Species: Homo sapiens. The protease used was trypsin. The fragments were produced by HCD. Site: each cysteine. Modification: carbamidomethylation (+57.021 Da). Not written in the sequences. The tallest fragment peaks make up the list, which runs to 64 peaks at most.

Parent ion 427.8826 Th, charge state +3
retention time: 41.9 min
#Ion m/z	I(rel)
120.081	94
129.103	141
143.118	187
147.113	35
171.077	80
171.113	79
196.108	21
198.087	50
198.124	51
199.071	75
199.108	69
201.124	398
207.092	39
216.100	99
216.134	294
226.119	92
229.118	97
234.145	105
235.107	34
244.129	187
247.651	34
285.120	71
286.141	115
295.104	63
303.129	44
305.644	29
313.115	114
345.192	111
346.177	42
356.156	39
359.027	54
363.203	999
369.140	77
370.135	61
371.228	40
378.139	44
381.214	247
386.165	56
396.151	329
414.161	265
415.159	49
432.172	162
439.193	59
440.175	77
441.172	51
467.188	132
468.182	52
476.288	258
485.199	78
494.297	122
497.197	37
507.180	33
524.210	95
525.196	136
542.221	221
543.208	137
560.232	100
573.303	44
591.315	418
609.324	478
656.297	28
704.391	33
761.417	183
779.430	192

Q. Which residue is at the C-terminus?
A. Lysine, written K.

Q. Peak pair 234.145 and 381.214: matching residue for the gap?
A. Peak-to-peak difference 147.069; matches phenylalanine (F), residue mass 147.068.

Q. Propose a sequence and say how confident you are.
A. ESNTAGIDIFSK (0.99)

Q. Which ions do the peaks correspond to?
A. 363.203 is y3-H2O; 609.324 is y5; 591.315 is y5-H2O; 201.124 is internal ID-CO; 216.134 is y2-H2O; 414.161 is b4-H2O; 476.288 is y4-H2O; 381.214 is y3; 542.221 is b6-H2O; 779.430 is y7; 143.118 is internal GI-CO; 761.417 is y7-H2O; 432.172 is b4; 129.103 is y1-H2O; 543.208 is b6-NH3; 494.297 is y4; 286.141 is internal GID; 313.115 is b3-H2O; 234.145 is y2; 560.232 is b6; 216.100 is internal NT; 229.118 is internal ID; 120.081 is imm. F; 171.113 is internal GI; 485.199 is b5-H2O; 199.071 is b2-H2O; 198.087 is internal NT-H2O; 303.129 is a3; 147.113 is y1; 235.107 is internal FS; 247.651 is y4(2+); 704.391 is y6-H2O

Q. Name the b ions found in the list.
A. b4 and b6.

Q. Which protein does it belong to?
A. Chloride intracellular channel protein 5 (CLIC5, Q9NZA1), residues 269 to 280.

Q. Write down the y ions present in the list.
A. y1, y2, y3, y4, y5 and y7.

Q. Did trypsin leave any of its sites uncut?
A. There are none.